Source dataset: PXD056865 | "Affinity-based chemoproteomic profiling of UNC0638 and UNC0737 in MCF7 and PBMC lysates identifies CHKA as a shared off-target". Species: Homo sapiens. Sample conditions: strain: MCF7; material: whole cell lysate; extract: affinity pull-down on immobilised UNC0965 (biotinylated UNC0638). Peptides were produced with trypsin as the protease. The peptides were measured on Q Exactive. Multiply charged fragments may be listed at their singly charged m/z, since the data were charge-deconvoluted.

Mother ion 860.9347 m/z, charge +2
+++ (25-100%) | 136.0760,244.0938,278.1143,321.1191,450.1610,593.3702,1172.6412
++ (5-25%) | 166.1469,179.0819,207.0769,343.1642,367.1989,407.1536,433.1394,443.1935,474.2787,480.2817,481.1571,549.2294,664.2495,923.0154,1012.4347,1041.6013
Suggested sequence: [Carbamyl]-YNEVMATYLLLGYK
Certainty: 85%
Alternatives: none
Mods: carbamylation on the N-terminus
Monoisotopic mass: 1719.8542 Da
Error: +0.4 ppm
Share of listed intensity explained: 71%
Bond coverage: 8 of 13
Protein: Serine/threonine-protein kinase MARK2 (MARK2, Q7KZI7)
Measured neutral mass: 1719.855 Da
Residues whose order the peaks leave open: A6-L9, G12-K14
Peaks accounted for: 136.0760: imm. Y, 179.0819: a(1), 207.0769: b(1), 244.0938: int(NE), 321.1191: b(2), 343.1642: int(NEV), 367.1989: y(3), 433.1394: b(3)-NH3, 450.1610: b(3), 480.2817: y(4), 549.2294: b(4), 593.3702: y(5), 1041.6013: y(9), 1172.6412: y(10)